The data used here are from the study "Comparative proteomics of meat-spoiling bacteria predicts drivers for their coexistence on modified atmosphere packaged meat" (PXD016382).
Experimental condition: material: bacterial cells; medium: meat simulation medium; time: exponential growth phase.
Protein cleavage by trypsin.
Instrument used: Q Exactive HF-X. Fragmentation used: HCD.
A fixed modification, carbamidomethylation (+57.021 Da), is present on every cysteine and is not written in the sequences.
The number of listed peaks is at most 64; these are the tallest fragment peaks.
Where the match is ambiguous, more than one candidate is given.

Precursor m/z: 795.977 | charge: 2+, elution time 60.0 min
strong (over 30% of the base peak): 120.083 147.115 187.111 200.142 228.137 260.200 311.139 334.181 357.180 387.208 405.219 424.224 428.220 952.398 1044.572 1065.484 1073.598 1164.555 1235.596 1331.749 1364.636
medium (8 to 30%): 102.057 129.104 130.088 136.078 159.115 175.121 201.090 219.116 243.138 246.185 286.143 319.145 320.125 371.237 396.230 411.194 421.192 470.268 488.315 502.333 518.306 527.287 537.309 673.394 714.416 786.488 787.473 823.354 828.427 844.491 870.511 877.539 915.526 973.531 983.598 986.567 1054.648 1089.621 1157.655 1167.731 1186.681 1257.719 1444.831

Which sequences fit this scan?
(-17.03)-QAQLLALRPDLEIK [99%]

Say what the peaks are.
102.057 imm(E), 129.104 y1-H2O, 130.088 y1-NH3, 147.115 y1, 260.200 y2, 311.139 b3, 371.237 y3-H2O, 396.230 a4, 424.224 b4, 502.333 y4, 537.309 b5, 714.416 y6, 870.511 y7, 877.539 b8, 983.598 y8, 1054.648 y9, 1089.621 b10, 1167.731 y10, 1331.749 b12, 1444.831 b13
Likely interfering peptide: NLEAVLECEIMDR, charge 2, m/z 796.39; its peaks: 175.121 y1, 228.137 b2, 357.180 b3, 421.192 y3, 428.220 b4, 527.287 b5, 823.354 y6, 952.398 y7, 1065.484 y8, 1164.555 y9, 1235.596 y10, 1364.636 y11